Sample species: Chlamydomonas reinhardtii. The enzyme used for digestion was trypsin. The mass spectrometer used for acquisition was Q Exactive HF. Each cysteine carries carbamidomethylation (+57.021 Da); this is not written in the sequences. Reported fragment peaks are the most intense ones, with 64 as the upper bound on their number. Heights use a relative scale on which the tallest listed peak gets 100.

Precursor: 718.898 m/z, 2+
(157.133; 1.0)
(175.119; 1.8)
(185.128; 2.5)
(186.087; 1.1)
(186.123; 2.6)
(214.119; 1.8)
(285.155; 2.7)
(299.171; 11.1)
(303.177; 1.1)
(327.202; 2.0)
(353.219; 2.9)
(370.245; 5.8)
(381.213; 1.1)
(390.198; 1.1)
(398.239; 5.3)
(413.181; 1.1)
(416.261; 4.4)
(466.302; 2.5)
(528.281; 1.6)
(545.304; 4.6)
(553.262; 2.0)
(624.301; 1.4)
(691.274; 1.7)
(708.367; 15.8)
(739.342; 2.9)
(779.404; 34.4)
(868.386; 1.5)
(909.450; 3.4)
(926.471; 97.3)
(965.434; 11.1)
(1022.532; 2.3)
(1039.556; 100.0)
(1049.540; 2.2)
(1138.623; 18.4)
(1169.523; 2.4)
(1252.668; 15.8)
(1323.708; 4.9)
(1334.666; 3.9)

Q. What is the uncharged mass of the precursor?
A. 1435.781 Da; that is (m/z − 1.00728) times 2.

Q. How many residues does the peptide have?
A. It has 12 residues.

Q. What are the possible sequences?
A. LANVLFAYELQR [99%]

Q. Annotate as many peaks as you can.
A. 157.133 a2, 175.119 y1, 185.128 b2, 186.087 internal AN, 186.123 internal NV-CO, 214.119 internal NV, 285.155 internal ANV, 299.171 b3, 303.177 y2, 370.245 a4, 381.213 b4-NH3, 398.239 b4, 416.261 y3, 528.281 y4-NH3, 545.304 y4, 708.367 y5, 779.404 y6, 909.450 y7-NH3, 926.471 y7, 1022.532 y8-NH3, 1039.556 y8, 1138.623 y9, 1252.668 y10, 1323.708 y11
Probable co-eluting peptide: VGLGFPEWYDAGK, charge 2, m/z 719.85; its peaks: 327.202 b4, 390.198 y4, 553.262 y5, 739.342 y6, 868.386 y7, 965.434 y8, 1169.523 y10